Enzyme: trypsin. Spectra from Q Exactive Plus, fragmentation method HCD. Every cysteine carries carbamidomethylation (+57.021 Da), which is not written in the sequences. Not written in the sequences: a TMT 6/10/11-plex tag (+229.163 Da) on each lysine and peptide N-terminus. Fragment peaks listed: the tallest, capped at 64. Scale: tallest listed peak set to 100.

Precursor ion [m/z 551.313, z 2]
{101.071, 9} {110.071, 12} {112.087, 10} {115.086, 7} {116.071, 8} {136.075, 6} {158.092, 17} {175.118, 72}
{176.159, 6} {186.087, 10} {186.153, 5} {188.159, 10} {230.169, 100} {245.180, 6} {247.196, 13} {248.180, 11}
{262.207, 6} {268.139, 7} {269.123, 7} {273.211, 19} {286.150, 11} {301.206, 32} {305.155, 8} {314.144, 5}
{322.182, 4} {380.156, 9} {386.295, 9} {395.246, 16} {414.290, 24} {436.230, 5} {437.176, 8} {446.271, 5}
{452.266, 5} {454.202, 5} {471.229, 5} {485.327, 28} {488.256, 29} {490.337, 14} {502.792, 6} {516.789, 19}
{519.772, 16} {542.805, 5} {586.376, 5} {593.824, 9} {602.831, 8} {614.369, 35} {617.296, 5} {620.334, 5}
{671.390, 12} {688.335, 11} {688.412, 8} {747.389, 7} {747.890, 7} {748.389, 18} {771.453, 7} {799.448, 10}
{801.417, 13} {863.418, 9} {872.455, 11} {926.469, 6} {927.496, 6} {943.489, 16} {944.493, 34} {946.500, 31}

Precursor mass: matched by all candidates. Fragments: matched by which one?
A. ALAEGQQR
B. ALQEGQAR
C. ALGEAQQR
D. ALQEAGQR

A = ALAEGQQR. How many b and y ions match? 11 for A, 7 for B, 8 for C and 8 for D.

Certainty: 99%
Ion assignments:
230.17 intact tag
175.12 y1
614.37 b4
301.21 b1
488.26 y4
485.33 b3
414.29 b2
273.21 a1
158.09 y1-17
801.42 y7
671.39 b5
286.15 y2-17
688.34 y6
112.09 imm(R-17)
799.45 b6
386.30 a2
101.07 imm(Q)
771.45 a6
586.38 a4
617.30 y5
314.14 int(GQQ)
471.23 y4-17
542.81 precursor-17^2+